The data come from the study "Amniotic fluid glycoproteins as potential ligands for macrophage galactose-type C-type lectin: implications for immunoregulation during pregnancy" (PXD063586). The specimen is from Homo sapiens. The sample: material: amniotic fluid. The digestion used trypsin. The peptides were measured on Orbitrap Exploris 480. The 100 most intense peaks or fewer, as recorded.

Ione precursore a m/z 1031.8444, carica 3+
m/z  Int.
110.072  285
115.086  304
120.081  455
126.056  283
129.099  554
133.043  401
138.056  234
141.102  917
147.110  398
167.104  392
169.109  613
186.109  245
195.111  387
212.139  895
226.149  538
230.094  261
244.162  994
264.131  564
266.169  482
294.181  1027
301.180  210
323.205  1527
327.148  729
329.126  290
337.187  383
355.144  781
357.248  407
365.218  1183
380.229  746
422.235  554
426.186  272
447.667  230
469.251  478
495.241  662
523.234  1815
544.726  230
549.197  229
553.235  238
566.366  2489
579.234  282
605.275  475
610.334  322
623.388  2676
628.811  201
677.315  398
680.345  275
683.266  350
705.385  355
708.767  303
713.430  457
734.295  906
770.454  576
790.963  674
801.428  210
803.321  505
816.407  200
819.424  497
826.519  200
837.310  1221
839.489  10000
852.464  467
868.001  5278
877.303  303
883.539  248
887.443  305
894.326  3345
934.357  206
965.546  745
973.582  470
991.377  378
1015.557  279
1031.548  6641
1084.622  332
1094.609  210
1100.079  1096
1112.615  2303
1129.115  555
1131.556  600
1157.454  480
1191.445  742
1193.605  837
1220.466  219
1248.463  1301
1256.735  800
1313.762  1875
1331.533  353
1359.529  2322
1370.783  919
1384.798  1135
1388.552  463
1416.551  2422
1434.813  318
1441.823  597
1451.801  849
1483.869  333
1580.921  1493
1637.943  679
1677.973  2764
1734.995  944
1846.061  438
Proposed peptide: K(cam)C(cam)C(cam)VEC(cam)PPC(cam)PAPPVAGPSVFLFPPKPK
Probability: 0.40
Next best: (cam)-KC(cam)C(cam)VEC(cam)PPC(cam)PAPPVAGPSVFLFPPKPK (confidence 0.25); KC(cam)C(cam)VE(cam)C(cam)PPC(cam)PAPPVAGPSVFLFPPKPK (confidence 0.05)
Precursor neutral mass: 3092.511 Da
Assignments (best match): 147.110: y1 | 566.366: y5 | 713.430: y6 | 826.519: y7 | 973.582: y8 | 1256.735: y11 | 1313.762: y12 | 1384.798: y13 | 1483.869: y14 | 1580.921: y15 | 790.963: y15++ | 1677.973: y16 | 839.489: y16++ | 1846.061: y18 | 734.295: b5 | 894.326: b6 | 447.667: b6++ | 991.377: b7 | 1248.463: b9 | 1416.551: b11 | 329.126: b2-NH3 | 877.303: b6-NH3 | 1220.466: a9 | 1388.552: a11 | 195.111: internal PP | 294.181: internal PPV | 323.205: internal PPK | 355.144: internal C(cam)PP | 365.218: internal APPV | 523.234: internal PPC(cam)PA | 120.081: Imm-F | 133.043: Imm-C(cam)